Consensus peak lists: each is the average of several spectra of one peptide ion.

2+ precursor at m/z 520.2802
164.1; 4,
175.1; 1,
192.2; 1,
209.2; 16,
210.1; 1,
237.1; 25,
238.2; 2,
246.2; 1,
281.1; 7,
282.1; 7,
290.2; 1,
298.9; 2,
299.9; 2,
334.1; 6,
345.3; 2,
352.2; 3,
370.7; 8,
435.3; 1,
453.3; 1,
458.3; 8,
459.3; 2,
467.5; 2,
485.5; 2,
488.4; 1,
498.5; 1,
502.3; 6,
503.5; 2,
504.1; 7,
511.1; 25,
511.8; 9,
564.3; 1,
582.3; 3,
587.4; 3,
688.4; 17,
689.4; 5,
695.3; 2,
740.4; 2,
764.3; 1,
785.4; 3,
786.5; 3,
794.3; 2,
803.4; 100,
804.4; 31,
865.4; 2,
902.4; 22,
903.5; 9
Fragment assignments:
175.1 y1 +R
246.2 y2 +A
458.3 y4 +IV
587.4 y5 +E
688.4 y6 +T
803.4 y7 +D
902.4 y8 +V
237.1 b2 +HV
352.2 b3 +D
582.3 b5 +TE
695.3 b6 +I
865.4 b8 +VA
785.4 y7-H2O
334.1 b3-H2O
209.2 a2
511.1 parent-H2O++
459.3 y4 13C
689.4 y6 13C
804.4 y7 13C
903.5 y8 13C
What it could be:
* HVDTEIVAR - 0.99
Molecular formula: C44H74N14O15
Calculated mass: 1038.5458 Da
Matched intensity: 78%
Species: Schizosaccharomyces pombe
Stretches of unproven order: none

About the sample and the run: Derived from Schizosaccharomyces pombe. Fragmentation technique: CID. Fragment tolerance: 0.5 m/z.